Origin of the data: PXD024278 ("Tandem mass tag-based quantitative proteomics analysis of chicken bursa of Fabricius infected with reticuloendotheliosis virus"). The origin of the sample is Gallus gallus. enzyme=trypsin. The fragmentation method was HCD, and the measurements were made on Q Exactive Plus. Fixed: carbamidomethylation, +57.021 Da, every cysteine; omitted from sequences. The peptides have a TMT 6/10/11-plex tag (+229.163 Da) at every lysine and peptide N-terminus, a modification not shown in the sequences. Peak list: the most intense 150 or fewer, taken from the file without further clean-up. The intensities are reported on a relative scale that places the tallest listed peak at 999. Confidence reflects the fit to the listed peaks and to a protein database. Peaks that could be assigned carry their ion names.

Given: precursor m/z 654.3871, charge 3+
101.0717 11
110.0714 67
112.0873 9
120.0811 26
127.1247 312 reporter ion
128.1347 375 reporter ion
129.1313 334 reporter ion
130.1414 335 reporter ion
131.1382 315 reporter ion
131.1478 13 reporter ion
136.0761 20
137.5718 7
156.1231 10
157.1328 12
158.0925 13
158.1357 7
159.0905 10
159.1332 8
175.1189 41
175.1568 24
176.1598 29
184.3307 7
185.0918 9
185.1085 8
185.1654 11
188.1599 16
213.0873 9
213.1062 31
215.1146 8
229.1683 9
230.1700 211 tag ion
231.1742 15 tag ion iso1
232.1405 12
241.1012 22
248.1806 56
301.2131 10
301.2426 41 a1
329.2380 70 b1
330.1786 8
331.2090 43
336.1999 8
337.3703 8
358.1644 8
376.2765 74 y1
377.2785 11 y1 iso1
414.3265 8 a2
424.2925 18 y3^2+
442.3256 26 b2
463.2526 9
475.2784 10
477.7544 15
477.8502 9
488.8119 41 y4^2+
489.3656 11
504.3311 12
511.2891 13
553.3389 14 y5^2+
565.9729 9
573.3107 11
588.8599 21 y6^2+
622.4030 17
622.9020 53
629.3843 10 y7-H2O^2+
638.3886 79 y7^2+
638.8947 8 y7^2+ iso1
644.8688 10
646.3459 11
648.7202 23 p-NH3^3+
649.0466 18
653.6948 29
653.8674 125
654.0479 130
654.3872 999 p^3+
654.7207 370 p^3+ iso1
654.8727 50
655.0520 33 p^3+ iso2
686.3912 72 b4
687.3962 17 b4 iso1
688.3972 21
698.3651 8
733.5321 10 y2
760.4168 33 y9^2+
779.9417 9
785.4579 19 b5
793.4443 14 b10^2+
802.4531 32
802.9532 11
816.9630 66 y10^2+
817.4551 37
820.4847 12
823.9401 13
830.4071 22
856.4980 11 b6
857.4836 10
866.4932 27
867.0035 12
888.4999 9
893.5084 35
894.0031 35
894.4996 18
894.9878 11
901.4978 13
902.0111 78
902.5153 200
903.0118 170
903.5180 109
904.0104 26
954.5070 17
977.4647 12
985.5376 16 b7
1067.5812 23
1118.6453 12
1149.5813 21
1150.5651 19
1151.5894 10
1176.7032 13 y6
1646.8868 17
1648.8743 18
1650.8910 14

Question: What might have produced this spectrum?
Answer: VLEDVAEENKK, 99%

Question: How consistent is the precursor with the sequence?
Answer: Calc. m/z 654.3889, error -2.8 ppm.

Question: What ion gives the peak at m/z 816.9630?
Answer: The signal at m/z 816.9630 is annotated y10^2+: the last 10 residues (LEDVAEENKK), charge 2+.

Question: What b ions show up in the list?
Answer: b1, b2, b4, b5, b6, b7 and b10.